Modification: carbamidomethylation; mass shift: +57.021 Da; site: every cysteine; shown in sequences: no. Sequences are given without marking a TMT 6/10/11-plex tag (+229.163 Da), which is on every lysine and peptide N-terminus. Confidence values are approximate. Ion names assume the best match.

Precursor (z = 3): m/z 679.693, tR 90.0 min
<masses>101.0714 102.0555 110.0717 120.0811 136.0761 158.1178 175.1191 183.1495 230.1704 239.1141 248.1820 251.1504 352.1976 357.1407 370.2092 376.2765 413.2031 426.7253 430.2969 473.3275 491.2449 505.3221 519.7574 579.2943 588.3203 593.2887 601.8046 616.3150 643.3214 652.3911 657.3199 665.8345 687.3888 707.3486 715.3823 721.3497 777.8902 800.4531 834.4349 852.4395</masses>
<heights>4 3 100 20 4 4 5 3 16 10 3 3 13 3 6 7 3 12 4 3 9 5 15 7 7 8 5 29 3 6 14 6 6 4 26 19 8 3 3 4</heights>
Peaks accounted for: y3 +HTL = 370.2092; b4 = 616.3150; b5 +V = 715.3823; b6 +H = 852.4395; b6^2+ = 426.7253; b7^2+ +E = 491.2449; b8^2+ +G = 519.7574; b9^2+ +F = 593.2887; b10^2+ +Q = 657.3199; b11^2+ +Q = 721.3497; b12^2+ +L = 777.8902; b13^2+ +L = 834.4349; y3-H2O = 352.1976; a4 = 588.3203; a5 = 687.3888; int. HT = 239.1141; int. LH = 251.1504; Imm-Q = 101.0714; Imm-E = 102.0555; Imm-H = 110.0717; Imm-F = 120.0811; intact tag = 230.1704
Peptide candidates:
1) AEGEVHEGFQQLLHTL	0.99
Share of listed intensity explained: 81% | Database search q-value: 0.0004 | Protein: Serpin domain-containing protein (SERPINA4, A0ABI7Y024) | Protein positions: 179-194 | Residues the ladder does not order: A1-E4, H14-L16

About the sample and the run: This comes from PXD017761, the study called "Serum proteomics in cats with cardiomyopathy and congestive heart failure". Derived from Felis catus. Sample conditions: material: serum. The protease used was trypsin. Measurements were performed with Q Exactive as the instrument.